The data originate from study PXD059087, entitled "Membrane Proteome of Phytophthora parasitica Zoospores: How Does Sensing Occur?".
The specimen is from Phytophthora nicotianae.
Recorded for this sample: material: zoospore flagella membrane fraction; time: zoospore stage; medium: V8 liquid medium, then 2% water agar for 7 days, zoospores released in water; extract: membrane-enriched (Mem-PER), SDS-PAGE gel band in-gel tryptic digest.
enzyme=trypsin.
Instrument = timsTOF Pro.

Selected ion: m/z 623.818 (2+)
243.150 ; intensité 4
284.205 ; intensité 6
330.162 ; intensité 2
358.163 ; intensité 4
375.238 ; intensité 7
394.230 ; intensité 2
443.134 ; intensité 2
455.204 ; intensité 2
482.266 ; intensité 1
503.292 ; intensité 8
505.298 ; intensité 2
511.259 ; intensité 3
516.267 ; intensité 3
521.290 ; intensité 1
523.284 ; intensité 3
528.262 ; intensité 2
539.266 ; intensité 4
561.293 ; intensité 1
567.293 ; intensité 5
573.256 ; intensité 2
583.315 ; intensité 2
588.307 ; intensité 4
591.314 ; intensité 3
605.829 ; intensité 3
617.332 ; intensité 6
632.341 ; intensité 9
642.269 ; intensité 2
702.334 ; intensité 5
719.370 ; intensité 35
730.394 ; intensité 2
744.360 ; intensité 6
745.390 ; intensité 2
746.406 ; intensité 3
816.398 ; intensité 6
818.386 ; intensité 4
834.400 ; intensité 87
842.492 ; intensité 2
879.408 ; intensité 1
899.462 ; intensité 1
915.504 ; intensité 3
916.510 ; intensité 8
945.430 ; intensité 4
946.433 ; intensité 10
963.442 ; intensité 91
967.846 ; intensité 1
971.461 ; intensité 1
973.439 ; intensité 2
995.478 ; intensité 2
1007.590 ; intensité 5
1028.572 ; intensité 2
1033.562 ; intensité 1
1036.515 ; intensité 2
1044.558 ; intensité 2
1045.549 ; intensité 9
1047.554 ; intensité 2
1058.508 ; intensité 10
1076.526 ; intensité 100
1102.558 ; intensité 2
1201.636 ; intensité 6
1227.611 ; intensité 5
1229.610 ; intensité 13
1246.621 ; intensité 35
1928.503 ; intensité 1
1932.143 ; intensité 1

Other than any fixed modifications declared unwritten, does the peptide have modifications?
Negative.

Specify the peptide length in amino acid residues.
Residues: 11.

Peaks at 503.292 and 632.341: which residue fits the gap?
Between the peaks lies a gap of 129.049, matching glutamate (E), for which the residue mass is 129.043.

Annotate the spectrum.
y3 375.24
y4 503.29
y5 632.34
y6 719.37
y7 834.40
y8 963.44
y9 1076.53
y10²⁺ 588.31
b5 528.26
y6-NH3 702.33
y7-H2O 816.40
y8-H2O 945.43
y9-H2O 1058.51
internal LED 358.16

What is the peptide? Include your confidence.
#1 AVLEDSEQSLR (99%)

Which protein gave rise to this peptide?
UDP-glucose:glycoprotein glucosyltransferase (L914_17161, W2MIB0), residues 840 to 850 (not unique: other genes encoding it, 2).